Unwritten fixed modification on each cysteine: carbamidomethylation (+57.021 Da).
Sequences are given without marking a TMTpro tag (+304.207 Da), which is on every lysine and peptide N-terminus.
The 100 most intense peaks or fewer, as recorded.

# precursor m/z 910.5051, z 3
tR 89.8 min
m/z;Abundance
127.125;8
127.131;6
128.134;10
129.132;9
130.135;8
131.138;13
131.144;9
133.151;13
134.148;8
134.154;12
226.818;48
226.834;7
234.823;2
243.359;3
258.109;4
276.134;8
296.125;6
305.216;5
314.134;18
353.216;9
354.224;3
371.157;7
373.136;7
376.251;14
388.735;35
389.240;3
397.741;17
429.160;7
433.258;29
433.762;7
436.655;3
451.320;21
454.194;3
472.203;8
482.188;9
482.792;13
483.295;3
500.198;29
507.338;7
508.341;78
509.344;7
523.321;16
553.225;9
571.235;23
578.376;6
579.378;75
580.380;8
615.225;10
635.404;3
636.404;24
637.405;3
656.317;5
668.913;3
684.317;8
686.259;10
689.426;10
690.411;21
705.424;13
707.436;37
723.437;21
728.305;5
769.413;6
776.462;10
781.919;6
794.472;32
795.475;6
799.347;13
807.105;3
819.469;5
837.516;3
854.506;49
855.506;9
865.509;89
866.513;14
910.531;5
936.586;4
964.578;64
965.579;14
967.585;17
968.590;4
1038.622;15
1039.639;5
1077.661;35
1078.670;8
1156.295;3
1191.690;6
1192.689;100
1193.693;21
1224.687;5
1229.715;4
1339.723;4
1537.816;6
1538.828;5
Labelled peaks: 451.320 is y1 +K; 508.341 is y2 +G; 579.378 is y3 +A; 707.436 is y4 +Q; 854.506 is y5 +F; 967.585 is y6 +L; 1038.622 is y7 +A; 1224.687 is y9 +GE; 1339.723 is y10 +D; 1537.816 is y12 +PT; 769.413 is y12 2+; 376.251 is b1 +A; 523.321 is b2 +F; 636.404 is b3 +L; 723.437 is b4 +S; 794.472 is b5 +A; 865.509 is b6 +A; 964.578 is b7 +V; 1077.661 is b8 +L; 1192.689 is b9 +D; 689.426 is y4-H2O; 690.411 is y4-NH3; 705.424 is b4-H2O; 776.462 is b5-H2O; 837.516 is a6; 936.586 is a7; 258.109 is GEA internal; 276.134 is FQ internal; 296.125 is DPT-H2O internal; 314.134 is DPT internal; 371.157 is PTDG internal; 373.136 is DGEA internal; 429.160 is DPTD internal; 500.198 is PTDGE internal; 571.235 is PTDGEA internal; 305.216 is intact tag; 127.125 is reporter; 127.131 is reporter; 128.134 is reporter; 129.132 is reporter; 130.135 is reporter; 131.138 is reporter; 131.144 is reporter; 133.151 is reporter; 134.148 is reporter; 134.154 is reporter; 509.344 is y2 isotope; 580.380 is y3 isotope; 637.405 is b3 isotope; 795.475 is b5 isotope; 855.506 is y5 isotope; 866.513 is b6 isotope; 965.579 is b7 isotope; 968.590 is y6 isotope; 1078.670 is b8 isotope; 1193.693 is b9 isotope; 1538.828 is y12 isotope
Best match: AFLSAAVLDPTDGEALFQAGK, 0.99
Modifications: only the fixed ones
Formula: C112[13C]14H199N25[15N]4O37
Error: +0.1 ppm
Share of listed intensity explained: 77%
Cleavages seen: 18 of 20
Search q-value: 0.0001
Protein match: Uncharacterized protein (Bd0075, Q6MRK3)
Residues: 785-805
Organism: Bdellovibrio bacteriovorus
Observed mass: 2728.493 Da

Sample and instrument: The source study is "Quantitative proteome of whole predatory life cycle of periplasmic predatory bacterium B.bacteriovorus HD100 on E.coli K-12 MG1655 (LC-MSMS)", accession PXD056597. Sample from Bdellovibrio bacteriovorus HD100. Experimental condition: strain: HD100 and K-12 MG1655; material: cell pellet; genotype: wild type; medium: Ca/HEPES buffer. The digest was prepared with trypsin. Mass spectrometer used: Orbitrap Fusion Lumos.